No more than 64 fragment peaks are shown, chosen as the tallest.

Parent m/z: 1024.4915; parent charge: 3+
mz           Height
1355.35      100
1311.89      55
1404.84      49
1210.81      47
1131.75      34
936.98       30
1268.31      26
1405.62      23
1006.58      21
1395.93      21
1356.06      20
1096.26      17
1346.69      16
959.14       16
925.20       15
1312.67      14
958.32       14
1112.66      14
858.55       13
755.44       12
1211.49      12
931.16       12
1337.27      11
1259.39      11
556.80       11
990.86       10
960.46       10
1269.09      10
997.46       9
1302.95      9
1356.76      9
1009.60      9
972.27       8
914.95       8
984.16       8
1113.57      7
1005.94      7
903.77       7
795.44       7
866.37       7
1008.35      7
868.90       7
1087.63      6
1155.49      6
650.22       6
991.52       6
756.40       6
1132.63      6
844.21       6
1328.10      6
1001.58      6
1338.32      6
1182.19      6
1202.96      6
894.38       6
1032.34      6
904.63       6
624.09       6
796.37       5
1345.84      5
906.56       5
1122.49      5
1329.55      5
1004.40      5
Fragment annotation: 755.44 y7 | 1112.66 y10 | 556.80 y10^2 | 1356.76 y12 | 858.55 y16^2 | 914.95 y17^2 | 958.32 y18^2 | 1032.34 y19^2 | 1096.26 y20^2 | 1131.75 y21^2 | 1182.19 y22^2 | 1210.81 y23^2 | 1268.31 y24^2 | 1311.89 y25^2 | 1355.35 y26^2 | 1404.84 y27^2 | 936.98 y27^3 | 1008.35 b10 | 1155.49 b11 | 1395.93 y27-18^2 | 756.40 y7 13C | 1113.57 y10 13C
Best hit: VYVSSDGTAQFSISNSAEDPFIAIHAESK isolated at M+1
Chance of being right: 90%
PTMs: none
Cleavages seen: 15 of 28

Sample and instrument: Taxonomy: Sus scrofa domesticus. Sample conditions: strain: German landrace; material: feces; health: healthy; time: day 30; extract: TRIzol protein extract, in-gel tryptic digest; fraction: gel slice 05. enzyme=trypsin. Fragment spectra were generated by CID and measured on LTQ Orbitrap Velos. MS2 resolution: low (0.5 m/z tolerance).